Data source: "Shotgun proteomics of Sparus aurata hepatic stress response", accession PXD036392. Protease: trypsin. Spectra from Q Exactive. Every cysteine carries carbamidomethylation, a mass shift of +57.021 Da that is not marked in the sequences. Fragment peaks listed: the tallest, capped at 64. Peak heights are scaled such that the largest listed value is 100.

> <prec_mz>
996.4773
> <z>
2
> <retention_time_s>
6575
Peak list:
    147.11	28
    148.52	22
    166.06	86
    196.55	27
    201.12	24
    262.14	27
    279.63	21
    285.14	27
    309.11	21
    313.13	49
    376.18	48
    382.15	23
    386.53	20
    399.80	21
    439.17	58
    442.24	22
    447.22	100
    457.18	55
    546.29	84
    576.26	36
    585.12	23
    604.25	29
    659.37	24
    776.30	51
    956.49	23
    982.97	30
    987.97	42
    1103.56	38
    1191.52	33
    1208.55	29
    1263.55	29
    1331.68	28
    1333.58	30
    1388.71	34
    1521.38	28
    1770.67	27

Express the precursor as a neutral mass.
M = (m/z − 1.00728) × 2 = 1990.940 Da.

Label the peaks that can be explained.
* 147.11 = y1 +K
* 262.14 = y2 +D
* 376.18 = y3 +N
* 447.22 = y4 +A
* 546.29 = y5 +V
* 659.37 = y6 +I
* 1103.56 = y11
* 1331.68 = y13 +DI
* 1388.71 = y14 +G
* 166.06 = b1 +[+27.9949]-H
* 313.13 = b2 +F
* 457.18 = b4 +SG
* 604.25 = b5 +F
* 776.30 = b7 +GD
* 1333.58 = b13
* 382.15 = b3-H2O
* 439.17 = b4-H2O
* 285.14 = a2
* 576.26 = a5
* 987.97 = p-NH3 2+
* 201.12 = int. IS

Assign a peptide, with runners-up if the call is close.
1) [+27.9949]-HFSGFGDISTNAAIVANDK	good

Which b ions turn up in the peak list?
b1, b2, b4, b5, b7 and b13.